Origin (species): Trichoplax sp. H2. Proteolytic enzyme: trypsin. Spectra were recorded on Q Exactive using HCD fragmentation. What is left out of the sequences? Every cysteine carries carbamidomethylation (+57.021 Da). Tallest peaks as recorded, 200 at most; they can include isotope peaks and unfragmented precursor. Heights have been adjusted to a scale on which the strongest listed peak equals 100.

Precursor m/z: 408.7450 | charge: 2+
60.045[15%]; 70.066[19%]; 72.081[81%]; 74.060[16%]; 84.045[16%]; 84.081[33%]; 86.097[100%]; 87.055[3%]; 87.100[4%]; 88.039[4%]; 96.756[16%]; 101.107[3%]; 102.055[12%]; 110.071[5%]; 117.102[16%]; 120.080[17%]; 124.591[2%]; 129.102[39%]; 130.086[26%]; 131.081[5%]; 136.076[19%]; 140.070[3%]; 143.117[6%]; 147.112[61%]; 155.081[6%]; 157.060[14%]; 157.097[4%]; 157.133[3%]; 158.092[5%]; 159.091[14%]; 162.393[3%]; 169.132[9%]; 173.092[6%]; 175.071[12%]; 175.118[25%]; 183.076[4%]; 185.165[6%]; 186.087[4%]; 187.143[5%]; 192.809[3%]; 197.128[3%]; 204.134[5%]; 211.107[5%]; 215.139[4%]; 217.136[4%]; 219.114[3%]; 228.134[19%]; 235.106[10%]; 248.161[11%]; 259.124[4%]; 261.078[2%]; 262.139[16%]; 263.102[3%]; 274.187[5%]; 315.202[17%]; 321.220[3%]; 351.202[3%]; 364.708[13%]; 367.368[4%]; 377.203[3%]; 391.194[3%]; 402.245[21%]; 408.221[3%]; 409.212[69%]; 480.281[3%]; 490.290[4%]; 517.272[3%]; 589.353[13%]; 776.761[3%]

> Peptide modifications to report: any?
No, none.

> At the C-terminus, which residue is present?
K, that is, lysine.

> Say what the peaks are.
y(1) +K at 147.112 | y(2) +T at 248.161 | y(3) +E at 377.203 | y(4) +I at 490.290 | y(5) +V at 589.353 | b(2) +VQ at 228.134 | y(1)-H2O at 129.102 | y(1)-NH3 at 130.086 | b(2)-NH3 at 211.107 | imm(V) at 72.081 | imm(T) at 74.060 | imm(E-H2O) at 84.045 | imm(K-NH3) at 84.081 | imm(L/I) at 86.097 | imm(K) at 101.107 | imm(E) at 102.055 | imm(L/I)+i at 87.100

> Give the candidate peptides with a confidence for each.
VQVIETK, 0.95

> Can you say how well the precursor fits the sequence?
Referenced to the computed m/z of 408.7449, the error is +0.2 ppm.

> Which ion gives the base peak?
Identity of m/z 86.097: imm(L/I) - the immonium ion of leucine or isoleucine.